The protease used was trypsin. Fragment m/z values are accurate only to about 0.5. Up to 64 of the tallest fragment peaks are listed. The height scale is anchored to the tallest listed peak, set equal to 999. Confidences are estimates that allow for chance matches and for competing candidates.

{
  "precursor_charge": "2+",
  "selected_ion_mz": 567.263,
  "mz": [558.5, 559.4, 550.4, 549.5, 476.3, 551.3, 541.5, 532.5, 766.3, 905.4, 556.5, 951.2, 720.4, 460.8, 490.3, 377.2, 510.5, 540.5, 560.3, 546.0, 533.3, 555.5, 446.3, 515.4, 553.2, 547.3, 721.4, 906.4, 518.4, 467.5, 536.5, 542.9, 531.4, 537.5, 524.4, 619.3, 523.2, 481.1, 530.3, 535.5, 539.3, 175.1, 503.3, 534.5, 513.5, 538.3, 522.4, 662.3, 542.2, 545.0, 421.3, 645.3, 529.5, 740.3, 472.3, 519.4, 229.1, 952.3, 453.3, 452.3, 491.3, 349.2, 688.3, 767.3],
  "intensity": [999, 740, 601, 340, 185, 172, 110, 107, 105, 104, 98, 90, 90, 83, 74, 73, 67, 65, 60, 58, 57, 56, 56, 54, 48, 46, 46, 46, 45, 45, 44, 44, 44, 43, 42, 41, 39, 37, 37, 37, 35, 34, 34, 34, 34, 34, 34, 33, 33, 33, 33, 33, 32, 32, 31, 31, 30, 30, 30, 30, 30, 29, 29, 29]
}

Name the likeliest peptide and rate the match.
NNGQTELSDR (firm, 99%)

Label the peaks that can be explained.
- y1+, 175.1
- y3+, 377.2
- y4+, 490.3
- y5+, 619.3
- y6+, 720.4
- y8+, 905.4
- b2+, 229.1
- y4-H2O+, 472.3
- b7-NH3+, 740.3
- parent-H2O++, 558.5
- y4+ isotope, 491.3
- y6+ isotope, 721.4
- y8+ isotope, 906.4

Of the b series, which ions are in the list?
b2.

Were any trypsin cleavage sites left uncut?
No site was missed.

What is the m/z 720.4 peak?
m/z 720.4, ion y6+, the last 6 residues (TELSDR), charge 1+.